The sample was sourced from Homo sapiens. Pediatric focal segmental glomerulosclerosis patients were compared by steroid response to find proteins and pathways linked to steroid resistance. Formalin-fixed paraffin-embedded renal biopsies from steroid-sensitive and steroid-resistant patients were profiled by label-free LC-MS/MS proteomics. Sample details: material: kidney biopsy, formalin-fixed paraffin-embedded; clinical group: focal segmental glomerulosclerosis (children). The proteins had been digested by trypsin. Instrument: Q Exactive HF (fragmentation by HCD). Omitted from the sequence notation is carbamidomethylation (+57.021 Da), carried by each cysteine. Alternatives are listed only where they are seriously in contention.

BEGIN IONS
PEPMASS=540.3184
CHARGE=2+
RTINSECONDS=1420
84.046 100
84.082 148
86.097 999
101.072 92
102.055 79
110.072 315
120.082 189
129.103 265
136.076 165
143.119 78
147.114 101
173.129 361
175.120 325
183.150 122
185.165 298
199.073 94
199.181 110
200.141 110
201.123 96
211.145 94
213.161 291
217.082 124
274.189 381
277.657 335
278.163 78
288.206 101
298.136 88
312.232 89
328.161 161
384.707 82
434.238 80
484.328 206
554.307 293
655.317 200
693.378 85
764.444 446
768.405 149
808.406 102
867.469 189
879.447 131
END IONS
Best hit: LVVLHEDVR
Certainty: near certain, 98%
Modified residues: none
Molecular formula: C48H82N14O14
Mass error: +8.1 ppm
Cleavages seen: 5 of 8
Observed mass: 1078.622 Da
Termini: one end was not made by the enzyme
Marked peaks:
ion	m/z
y1	175.12
y2	274.19
y5	655.32
y5++	328.16
y6	768.41
y6++	384.71
y7	867.47
y7++	434.24
b2	213.16
b3	312.23
a2	185.17
imm. E-H2O	84.05
imm. L/I	86.10
imm. E	102.06
imm. H	110.07